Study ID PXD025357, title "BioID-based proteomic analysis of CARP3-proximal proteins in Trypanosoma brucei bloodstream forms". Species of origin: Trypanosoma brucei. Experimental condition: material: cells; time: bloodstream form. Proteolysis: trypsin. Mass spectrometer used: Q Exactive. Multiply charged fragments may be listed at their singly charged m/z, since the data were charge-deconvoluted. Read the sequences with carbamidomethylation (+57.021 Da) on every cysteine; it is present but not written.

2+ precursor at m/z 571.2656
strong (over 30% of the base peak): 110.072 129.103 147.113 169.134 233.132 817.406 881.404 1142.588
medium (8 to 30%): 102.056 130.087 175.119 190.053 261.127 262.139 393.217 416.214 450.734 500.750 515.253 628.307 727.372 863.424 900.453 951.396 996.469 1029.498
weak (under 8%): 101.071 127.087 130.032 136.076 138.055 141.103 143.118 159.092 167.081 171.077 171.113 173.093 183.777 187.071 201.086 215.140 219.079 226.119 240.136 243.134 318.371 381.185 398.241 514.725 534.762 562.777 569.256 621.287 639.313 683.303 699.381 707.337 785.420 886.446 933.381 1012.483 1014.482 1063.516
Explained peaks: 147.113 = y1 +K | 381.185 = y3 +SM(+15.99) | 569.256 = y5 +ST | 683.303 = y6 +N | 881.404 = y8 +PT | 261.127 = b2 +M(+15.99)L | 129.103 = y1-H2O | 130.087 = y1-NH3 | 817.406 = y8-CH4SO | 233.132 = a2
Proposed sequence: M(+15.99)LPTNSTSM(+15.99)K [very strong]
Mods: oxidation on M1 and oxidation on M9
Calculated mass: 1140.5155 Da
Backbone bonds with an ion: 5 of 9
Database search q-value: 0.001
Protein: Protein kinase, putative (Tb10.70.4100, Q38BR3)
Position in protein: 113-122
Protein's organism: Trypanosoma brucei
Order not fixed by the main ion series: M1-L2, P3-T4, S6-T7, S8-M9